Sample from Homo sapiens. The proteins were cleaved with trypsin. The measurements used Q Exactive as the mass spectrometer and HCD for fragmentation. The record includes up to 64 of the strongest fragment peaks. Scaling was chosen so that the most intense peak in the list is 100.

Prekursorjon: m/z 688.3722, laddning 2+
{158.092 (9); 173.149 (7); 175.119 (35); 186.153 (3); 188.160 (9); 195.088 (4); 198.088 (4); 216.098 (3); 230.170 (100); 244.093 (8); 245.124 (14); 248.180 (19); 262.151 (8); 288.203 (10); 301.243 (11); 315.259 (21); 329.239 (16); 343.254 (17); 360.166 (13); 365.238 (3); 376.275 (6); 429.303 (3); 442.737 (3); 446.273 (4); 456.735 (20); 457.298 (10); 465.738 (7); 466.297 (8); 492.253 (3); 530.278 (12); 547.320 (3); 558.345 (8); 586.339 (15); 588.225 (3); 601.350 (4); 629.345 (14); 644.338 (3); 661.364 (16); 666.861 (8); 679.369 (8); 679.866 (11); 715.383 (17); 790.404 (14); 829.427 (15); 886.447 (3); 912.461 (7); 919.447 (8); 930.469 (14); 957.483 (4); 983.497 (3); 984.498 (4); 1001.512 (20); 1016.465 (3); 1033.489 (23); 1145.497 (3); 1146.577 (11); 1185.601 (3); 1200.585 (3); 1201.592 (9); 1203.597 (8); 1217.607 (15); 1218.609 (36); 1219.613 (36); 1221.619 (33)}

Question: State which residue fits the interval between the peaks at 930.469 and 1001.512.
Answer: The match is alanine (A): gap 71.043, residue mass 71.037.

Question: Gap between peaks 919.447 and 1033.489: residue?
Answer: The two peaks differ by 114.042; this matches asparagine (N), residue mass 114.043.

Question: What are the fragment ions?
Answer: y1-NH3 158.092; y1 175.119; internal NT-H2O 198.088; internal NT 216.098; intact tag 230.170; internal NE 244.093; y2-NH3 245.124; y2 262.151; a1 315.259; b1 343.254; a2 429.303; y4 446.273; b2 457.298; y5 547.320; a3 558.345; b3 586.339; y6-NH3 644.338; y6 661.364; p-H2O 2+ 679.369; p-NH3 2+ 679.866; b4 715.383; y7 790.404; b5 829.427; b6-H2O 912.461; y8 919.447; b6 930.469; b7-H2O 983.497; b7-H2O iso1 984.498; b7 1001.512; y9-NH3 1016.465; y9 1033.489

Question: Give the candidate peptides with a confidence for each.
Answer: (tmt)-INEENTAISR (99%)

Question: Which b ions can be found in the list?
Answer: b1, b2, b3, b4, b5, b6 and b7.

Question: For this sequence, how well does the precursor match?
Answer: A theoretical m/z of 688.3726 puts the error at -0.5 ppm.

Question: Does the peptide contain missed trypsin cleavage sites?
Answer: No site was missed.

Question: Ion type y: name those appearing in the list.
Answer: y1, y2, y4, y5, y6, y7, y8 and y9.